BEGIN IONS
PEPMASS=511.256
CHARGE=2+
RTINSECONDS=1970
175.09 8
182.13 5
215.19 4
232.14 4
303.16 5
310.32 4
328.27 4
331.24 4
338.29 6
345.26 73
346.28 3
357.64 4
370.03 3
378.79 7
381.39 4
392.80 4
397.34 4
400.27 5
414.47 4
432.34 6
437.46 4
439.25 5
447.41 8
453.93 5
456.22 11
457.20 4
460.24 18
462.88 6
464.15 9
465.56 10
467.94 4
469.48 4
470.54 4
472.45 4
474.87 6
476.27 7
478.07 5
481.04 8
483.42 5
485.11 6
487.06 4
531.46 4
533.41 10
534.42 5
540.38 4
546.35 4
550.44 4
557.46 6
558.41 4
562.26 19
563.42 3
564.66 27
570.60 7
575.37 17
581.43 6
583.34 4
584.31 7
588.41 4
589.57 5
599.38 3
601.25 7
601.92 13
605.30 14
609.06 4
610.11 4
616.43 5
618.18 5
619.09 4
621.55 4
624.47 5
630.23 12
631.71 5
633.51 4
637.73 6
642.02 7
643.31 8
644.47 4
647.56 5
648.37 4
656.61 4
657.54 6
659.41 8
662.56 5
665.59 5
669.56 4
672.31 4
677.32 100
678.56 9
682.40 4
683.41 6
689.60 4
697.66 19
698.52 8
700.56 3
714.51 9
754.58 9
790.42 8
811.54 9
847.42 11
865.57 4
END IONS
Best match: (fo)-VYRDDIGR (85%)
Mods: formylation on the N-terminus; Chemical formula: C43H68N14O15; Matched intensity: 33%; Cleavages seen: 5 of 7; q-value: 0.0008; Precursor neutral mass: 1020.497 Da; Order taken from the database: V1-R3
Fragment ions:
175.09: y1+
232.14: y2+
345.26: y3+
460.24: y4+
562.26: b4+
563.42: b4+ iso1
575.37: y5+
677.32: b5+
790.42: b6+
847.42: b7+

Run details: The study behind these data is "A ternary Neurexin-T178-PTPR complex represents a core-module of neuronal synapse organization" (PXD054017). The study's record names Mus musculus and Rattus norvegicus. Sample conditions: material: brain membrane fraction; treatment: affinity purification with anti-GBRG2; method: Orbitrap Elite, CID top10. The digesting enzyme was trypsin. Fragments were measured at unit resolution, so match them within 0.5 m/z.